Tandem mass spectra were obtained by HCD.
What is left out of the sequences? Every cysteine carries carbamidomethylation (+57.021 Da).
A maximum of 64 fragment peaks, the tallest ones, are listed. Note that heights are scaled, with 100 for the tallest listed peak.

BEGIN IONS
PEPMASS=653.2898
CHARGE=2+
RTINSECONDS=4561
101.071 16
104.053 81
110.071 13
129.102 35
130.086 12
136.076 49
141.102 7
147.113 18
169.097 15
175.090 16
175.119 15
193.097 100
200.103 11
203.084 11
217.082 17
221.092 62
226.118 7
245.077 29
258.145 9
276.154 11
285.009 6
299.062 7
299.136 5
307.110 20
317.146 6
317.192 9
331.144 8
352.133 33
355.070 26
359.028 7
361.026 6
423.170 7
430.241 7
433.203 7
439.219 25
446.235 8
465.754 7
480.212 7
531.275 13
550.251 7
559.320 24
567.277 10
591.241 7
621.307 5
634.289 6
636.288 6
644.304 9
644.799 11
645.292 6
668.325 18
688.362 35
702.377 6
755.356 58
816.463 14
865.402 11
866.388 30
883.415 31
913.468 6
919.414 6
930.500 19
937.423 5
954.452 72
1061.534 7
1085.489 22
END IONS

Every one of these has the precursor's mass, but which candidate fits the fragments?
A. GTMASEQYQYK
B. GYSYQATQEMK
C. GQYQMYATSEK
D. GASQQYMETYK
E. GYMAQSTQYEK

E, sequence GYMAQSTQYEK. b and y ions that find a matching peak: 1 for A, 3 for B, 2 for C, 1 for D and 12 for E.

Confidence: confident, 99%
Peaks accounted for: 147.11: y1, 276.15: y2, 439.22: y3, 567.28: y4, 668.33: y5, 755.36: y6, 883.42: y7, 954.45: y8, 1085.49: y9, 221.09: b2, 352.13: b3, 423.17: b4, 129.10: y1-H2O, 130.09: y1-NH3, 258.15: y2-H2O, 550.25: y4-NH3, 865.40: y7-H2O, 866.39: y7-NH3, 433.20: y7-H2O^2, 937.42: y8-NH3, 193.10: a2, 175.09: int(MA-CO), 200.10: int(AQ), 203.08: int(MA), 299.14: int(QST-H2O), 317.15: int(QST), 331.14: int(MAQ), 480.21: int(STQY), 101.07: immonium Q, 104.05: immonium M, 136.08: immonium Y